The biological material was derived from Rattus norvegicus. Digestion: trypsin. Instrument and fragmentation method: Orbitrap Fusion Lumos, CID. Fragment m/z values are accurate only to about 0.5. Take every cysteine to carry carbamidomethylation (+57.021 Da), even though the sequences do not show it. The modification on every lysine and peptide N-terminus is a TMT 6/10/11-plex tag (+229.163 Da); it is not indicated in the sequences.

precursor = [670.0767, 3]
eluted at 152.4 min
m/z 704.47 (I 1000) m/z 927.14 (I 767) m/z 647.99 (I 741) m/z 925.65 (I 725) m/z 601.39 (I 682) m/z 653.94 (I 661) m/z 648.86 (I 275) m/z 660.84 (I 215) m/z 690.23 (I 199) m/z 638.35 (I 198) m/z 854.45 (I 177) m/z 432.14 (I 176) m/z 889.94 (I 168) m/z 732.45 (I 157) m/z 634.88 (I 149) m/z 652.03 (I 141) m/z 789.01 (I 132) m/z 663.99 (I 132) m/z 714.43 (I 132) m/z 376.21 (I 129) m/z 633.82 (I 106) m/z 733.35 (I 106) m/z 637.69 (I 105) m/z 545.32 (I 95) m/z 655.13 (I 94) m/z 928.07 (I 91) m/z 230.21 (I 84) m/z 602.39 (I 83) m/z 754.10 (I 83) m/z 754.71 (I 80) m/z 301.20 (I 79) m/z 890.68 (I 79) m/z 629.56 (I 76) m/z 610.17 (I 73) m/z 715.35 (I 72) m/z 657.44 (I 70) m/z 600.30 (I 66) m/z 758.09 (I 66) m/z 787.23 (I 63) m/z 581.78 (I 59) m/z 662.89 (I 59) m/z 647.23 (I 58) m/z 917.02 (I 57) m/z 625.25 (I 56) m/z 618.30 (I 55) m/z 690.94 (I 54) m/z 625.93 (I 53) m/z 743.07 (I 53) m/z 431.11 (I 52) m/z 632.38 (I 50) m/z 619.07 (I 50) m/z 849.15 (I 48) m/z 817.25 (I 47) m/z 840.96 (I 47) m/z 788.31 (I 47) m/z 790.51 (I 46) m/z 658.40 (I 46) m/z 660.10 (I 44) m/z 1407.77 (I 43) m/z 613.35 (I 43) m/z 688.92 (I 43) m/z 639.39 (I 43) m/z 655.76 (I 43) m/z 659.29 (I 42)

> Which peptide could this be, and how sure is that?
AMLSTGFKIPQK, 0.99

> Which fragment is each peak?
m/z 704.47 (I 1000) [b(9)++] m/z 927.14 (I 767) [none] m/z 647.99 (I 741) [b(8)++] m/z 925.65 (I 725) [none] m/z 601.39 (I 682) [y(3)] m/z 653.94 (I 661) [none] m/z 648.86 (I 275) [none] m/z 660.84 (I 215) [none] m/z 690.23 (I 199) [none] m/z 638.35 (I 198) [y(7)++] m/z 854.45 (I 177) [y(11)++] m/z 432.14 (I 176) [b(2)] m/z 889.94 (I 168) [none] m/z 732.45 (I 157) [y(9)++] m/z 634.88 (I 149) [none] m/z 652.03 (I 141) [none] m/z 789.01 (I 132) [y(10)++] m/z 663.99 (I 132) [prec-H2O+++] m/z 714.43 (I 132) [y(4)] m/z 376.21 (I 129) [y(1)] m/z 633.82 (I 106) [none] m/z 733.35 (I 106) [none] m/z 637.69 (I 105) [none] m/z 545.32 (I 95) [b(3)] m/z 655.13 (I 94) [none] m/z 928.07 (I 91) [none] m/z 230.21 (I 84) [none] m/z 602.39 (I 83) [y(3) isotope] m/z 754.10 (I 83) [none] m/z 754.71 (I 80) [none] m/z 301.20 (I 79) [b(1)] m/z 890.68 (I 79) [none] m/z 629.56 (I 76) [none] m/z 610.17 (I 73) [none] m/z 715.35 (I 72) [none] m/z 657.44 (I 70) [none] m/z 600.30 (I 66) [none] m/z 758.09 (I 66) [none] m/z 787.23 (I 63) [none] m/z 581.78 (I 59) [none] m/z 662.89 (I 59) [none] m/z 647.23 (I 58) [none] m/z 917.02 (I 57) [none] m/z 625.25 (I 56) [none] m/z 618.30 (I 55) [none] m/z 690.94 (I 54) [none] m/z 625.93 (I 53) [none] m/z 743.07 (I 53) [none] m/z 431.11 (I 52) [none] m/z 632.38 (I 50) [b(4)] m/z 619.07 (I 50) [none] m/z 849.15 (I 48) [none] m/z 817.25 (I 47) [none] m/z 840.96 (I 47) [none] m/z 788.31 (I 47) [none] m/z 790.51 (I 46) [b(6)] m/z 658.40 (I 46) [none] m/z 660.10 (I 44) [none] m/z 1407.77 (I 43) [b(9)] m/z 613.35 (I 43) [none] m/z 688.92 (I 43) [y(8)++] m/z 639.39 (I 43) [none] m/z 655.76 (I 43) [none] m/z 659.29 (I 42) [none]

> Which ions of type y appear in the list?
y1, y3, y4, y7, y8, y9, y10 and y11.

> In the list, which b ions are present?
b1, b2, b3, b4, b6, b8 and b9.

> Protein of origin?
Carbamoyl-phosphate synthase [ammonia], mitochondrial (Cps1, P07756), residues 1349 to 1360.